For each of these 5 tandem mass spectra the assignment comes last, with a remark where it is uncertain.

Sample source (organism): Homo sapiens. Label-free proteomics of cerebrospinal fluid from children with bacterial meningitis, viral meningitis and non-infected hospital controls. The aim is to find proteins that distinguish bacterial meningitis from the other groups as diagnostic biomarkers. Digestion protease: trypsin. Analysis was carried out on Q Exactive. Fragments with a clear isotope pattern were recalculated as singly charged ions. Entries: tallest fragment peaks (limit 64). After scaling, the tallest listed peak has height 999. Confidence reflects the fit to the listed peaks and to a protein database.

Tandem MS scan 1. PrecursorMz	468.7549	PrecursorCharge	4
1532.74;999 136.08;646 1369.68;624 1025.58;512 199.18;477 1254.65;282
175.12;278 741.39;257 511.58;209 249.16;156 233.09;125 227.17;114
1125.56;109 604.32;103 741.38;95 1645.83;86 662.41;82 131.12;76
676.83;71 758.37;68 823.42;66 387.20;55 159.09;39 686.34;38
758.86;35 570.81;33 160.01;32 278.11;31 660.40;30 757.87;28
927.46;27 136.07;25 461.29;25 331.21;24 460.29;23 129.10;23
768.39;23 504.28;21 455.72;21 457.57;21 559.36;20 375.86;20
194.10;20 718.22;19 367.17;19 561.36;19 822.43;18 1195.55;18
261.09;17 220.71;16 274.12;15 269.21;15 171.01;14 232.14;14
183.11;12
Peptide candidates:
  LLIYDNN[Deamidated]KRPSGIPDR	probable
Explained peaks:
175.12 y_1
387.20 y_3
194.10 y_3^2
741.39 y_7
1025.58 y_9
570.81 y_10^2
1254.65 y_11
1369.68 y_12
1532.74 y_13
511.58 y_13^3
1645.83 y_14
823.42 y_14^2
227.17 b_2
676.83 y_12-17^2
757.87 y_13-18^2
758.37 y_13-17^2
199.18 a_2
136.08 immonium Y

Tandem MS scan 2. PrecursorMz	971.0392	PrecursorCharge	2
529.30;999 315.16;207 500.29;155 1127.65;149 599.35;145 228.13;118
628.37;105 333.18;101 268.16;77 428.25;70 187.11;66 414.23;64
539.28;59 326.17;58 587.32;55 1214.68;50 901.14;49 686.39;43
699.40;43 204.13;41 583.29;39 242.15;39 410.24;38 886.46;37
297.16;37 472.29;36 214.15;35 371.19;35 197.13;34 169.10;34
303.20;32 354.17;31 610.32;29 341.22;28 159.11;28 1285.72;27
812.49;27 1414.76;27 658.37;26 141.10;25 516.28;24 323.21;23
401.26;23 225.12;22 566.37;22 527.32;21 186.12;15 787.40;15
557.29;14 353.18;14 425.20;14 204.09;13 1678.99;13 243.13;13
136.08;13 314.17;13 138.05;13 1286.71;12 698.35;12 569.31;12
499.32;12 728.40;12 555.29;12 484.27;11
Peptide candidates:
  VSVQLEASPAFLAVPVEK[Carbamidomethyl]	likely
Explained peaks:
204.13 y_1
333.18 y_2
529.30 y_4
628.37 y_5
699.40 y_6
812.49 y_7
1127.65 y_10
1214.68 y_11
1285.72 y_12
1414.76 y_13
187.11 b_2
414.23 b_4
527.32 b_5
186.12 y_1-18
315.16 y_2-18
169.10 b_2-18
268.16 b_3-18
159.11 a_2
499.32 a_5
197.13 int. VP
214.15 int. QL-28
225.12 int. LE-18
228.13 int. VQ
242.15 int. QL
243.13 int. LE
314.17 int. LEA
326.17 int. PVE
341.22 int. VQL
353.18 int. QLE-18
371.19 int. QLE
428.25 int. SVQL
500.29 int. PAFLA
599.35 int. PAFLAV

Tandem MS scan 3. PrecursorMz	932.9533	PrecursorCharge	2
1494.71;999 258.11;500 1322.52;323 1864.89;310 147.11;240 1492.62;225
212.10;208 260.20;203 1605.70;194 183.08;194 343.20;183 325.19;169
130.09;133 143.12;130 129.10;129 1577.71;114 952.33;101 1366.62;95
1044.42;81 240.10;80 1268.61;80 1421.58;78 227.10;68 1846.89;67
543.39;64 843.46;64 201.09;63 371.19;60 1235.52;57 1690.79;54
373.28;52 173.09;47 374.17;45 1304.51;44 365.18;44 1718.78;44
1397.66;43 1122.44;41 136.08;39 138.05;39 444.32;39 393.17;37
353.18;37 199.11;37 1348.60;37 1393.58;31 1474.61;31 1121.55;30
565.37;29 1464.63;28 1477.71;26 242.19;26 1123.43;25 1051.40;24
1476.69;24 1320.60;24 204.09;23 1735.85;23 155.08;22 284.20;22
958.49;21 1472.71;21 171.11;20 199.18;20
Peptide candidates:
  EAGIPEFYDYDVALIK + a sodium ion in place of a proton (+21.982 Da) (site open)	probable
Explained peaks:
147.11 y_1
260.20 y_2
373.28 y_3
444.32 y_4
543.39 y_5
843.46 y_7
958.49 y_8
1121.55 y_9
1268.61 y_10
1397.66 y_11
1494.71 y_12
1735.85 y_15
201.09 b_2
258.11 b_3
371.19 b_4
1322.52 b_11
1421.58 b_12
1492.62 b_13
1605.70 b_14
1718.78 b_15
129.10 y_1-18
130.09 y_1-17
242.19 y_2-18
1476.69 y_12-18
183.08 b_2-18
240.10 b_3-18
353.18 b_4-18
1304.51 b_11-18
1474.61 b_13-18
173.09 a_2
343.20 a_4
1393.58 a_12
1464.63 a_13
1577.71 a_14
1690.79 a_15
1864.89 prec
143.12 int. GI-28
171.11 int. GI
199.11 int. PE-28
227.10 int. PE
284.20 int. VAL
136.08 immonium Y

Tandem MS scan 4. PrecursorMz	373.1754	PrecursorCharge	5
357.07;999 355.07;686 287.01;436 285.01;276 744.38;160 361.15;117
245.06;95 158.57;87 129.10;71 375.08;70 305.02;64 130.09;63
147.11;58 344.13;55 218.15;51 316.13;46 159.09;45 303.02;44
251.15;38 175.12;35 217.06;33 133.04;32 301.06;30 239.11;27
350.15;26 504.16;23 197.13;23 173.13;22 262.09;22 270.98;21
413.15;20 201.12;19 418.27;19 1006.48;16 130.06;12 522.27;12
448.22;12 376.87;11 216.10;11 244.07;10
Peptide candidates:
  M[Oxidation]D[Dehydrated]VC[Carbamidomethyl]ETHLHWHTVAK	possible
Explained peaks:
147.11 y_1
218.15 y_2
418.27 y_4
376.87 y_9^3
245.06 b_2
344.13 b_3
504.16 b_4
129.10 y_1-18
130.09 y_1-17
201.12 y_2-17
217.06 a_2
316.13 a_3
133.04 immonium C(cam)
159.09 immonium W

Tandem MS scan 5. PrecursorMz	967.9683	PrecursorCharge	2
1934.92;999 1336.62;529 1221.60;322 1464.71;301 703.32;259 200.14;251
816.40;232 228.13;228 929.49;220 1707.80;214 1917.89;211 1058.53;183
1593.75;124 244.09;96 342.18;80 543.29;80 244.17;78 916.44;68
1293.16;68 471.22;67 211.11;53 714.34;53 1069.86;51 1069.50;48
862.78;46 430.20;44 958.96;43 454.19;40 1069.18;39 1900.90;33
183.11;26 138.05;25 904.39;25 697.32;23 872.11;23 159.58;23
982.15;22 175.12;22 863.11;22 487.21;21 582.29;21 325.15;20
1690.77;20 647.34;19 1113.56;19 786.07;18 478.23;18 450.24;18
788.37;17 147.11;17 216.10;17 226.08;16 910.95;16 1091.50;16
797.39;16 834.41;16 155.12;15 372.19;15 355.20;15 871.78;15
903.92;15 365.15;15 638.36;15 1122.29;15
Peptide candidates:
  NLNEKDYELLC[Carbamidomethyl]LD[Dehydrated]GTR	likely
  NLNEKDYELLC[Carbamidomethyl]LDGT[Dehydrated]R	unlikely
Too few site-determining ions to place the modification firmly.
Explained peaks, assuming the first:
175.12 y_1
430.20 y_4
543.29 y_5
703.32 y_6
816.40 y_7
929.49 y_8
1058.53 y_9
1221.60 y_10
1336.62 y_11
1464.71 y_12
1593.75 y_13
797.39 y_13^2
1707.80 y_14
910.95 y_15^2
228.13 b_2
342.18 b_3
471.22 b_4
714.34 b_6
788.37 y_13-18^2
1690.77 y_14-17
211.11 b_2-17
325.15 b_3-17
454.19 b_4-17
582.29 b_5-17
697.32 b_6-17
200.14 a_2
958.96 prec-18^2
1934.92 prec
216.10 int. NE-28
226.08 int. NE-18
244.09 int. NE
372.19 int. NEK
487.21 int. NEKD